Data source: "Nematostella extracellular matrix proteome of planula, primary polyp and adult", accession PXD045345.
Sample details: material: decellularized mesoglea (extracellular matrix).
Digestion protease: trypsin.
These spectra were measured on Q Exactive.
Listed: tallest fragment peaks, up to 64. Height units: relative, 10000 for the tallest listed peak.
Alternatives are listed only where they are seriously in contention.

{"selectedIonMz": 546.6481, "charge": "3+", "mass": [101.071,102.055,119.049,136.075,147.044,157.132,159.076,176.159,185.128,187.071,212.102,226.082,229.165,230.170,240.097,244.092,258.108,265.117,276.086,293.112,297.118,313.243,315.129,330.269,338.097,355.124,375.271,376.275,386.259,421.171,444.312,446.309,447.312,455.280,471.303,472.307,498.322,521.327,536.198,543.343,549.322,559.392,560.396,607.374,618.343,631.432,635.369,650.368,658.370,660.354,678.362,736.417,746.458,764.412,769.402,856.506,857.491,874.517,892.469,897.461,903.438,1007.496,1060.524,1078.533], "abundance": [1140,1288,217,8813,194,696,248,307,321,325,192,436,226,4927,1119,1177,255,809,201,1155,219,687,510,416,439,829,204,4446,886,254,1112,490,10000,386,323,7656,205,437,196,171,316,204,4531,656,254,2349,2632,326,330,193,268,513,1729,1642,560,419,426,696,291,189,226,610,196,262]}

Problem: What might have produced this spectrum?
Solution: NK[TMT6plex]QEYDALAK[TMT6plex] [0.99]

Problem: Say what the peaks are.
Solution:
376.28 y1
447.31 y2
560.40 y3
631.43 y4
746.46 y5
472.31 b2
892.47 b5
1007.50 b6
1078.53 b7
455.28 b2-NH3
1060.52 b7-H2O
444.31 a2
157.13 AL-CO internal
159.08 DA-CO internal
185.13 AL internal
187.07 DA internal
240.10 QE-H2O internal
258.11 QE internal
265.12 EY-CO internal
293.11 EY internal
421.17 QEY internal
536.20 QEYD internal
101.07 Imm-Q
102.06 Imm-E
136.08 Imm-Y
230.17 cleaved tag

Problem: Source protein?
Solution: THO complex subunit 7 homolog (thoc7, A7RX34), residues 111 to 120.